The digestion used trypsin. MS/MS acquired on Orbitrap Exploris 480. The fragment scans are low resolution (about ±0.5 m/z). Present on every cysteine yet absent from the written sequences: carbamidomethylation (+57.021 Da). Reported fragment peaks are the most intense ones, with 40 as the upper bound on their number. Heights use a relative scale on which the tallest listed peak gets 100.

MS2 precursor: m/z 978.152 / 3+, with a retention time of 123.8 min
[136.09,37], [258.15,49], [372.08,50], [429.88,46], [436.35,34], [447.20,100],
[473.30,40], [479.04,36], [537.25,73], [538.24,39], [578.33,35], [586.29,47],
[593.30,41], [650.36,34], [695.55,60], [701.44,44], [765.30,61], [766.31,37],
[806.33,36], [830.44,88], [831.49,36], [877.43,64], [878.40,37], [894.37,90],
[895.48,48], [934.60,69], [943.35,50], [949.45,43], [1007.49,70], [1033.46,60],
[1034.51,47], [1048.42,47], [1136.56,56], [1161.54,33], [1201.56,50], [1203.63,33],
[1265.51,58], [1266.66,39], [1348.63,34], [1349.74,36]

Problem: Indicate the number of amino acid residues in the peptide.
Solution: The peptide is 26 residues long.

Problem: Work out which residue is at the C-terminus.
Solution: Arginine, written R.

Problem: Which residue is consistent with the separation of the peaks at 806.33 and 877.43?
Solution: The two peaks differ by 71.10; this matches alanine (A), residue mass 71.04.

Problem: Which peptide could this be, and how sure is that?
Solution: LDHLVNNAGVTSVSLFEEIEDITNM[+15.9949]R
Confidence: secure

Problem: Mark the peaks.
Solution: 436.35 is y3; 537.25 is y4; 650.36 is y5; 765.30 is y6; 894.37 is y7; 1007.49 is y8; 1136.56 is y9; 1265.51 is y10; 578.33 is b5; 806.33 is b7; 877.43 is b8; 1033.46 is b10; 1203.63 is b12-H2O; 766.31 is y6 iso1; 878.40 is b8 iso1; 895.48 is y7 iso1; 1034.51 is b10 iso1; 1266.66 is y10 iso1

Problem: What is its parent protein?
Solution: Uncharacterized protein (LOC101262295, A0A3Q7FMU9), residues 129 to 154.

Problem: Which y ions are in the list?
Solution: y3, y4, y5, y6, y7, y8, y9 and y10.

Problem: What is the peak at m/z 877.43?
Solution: It is b8 at m/z 877.43: the first 8 residues (LDHLVNNA), charge 1+.

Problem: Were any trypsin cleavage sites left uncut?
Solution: No.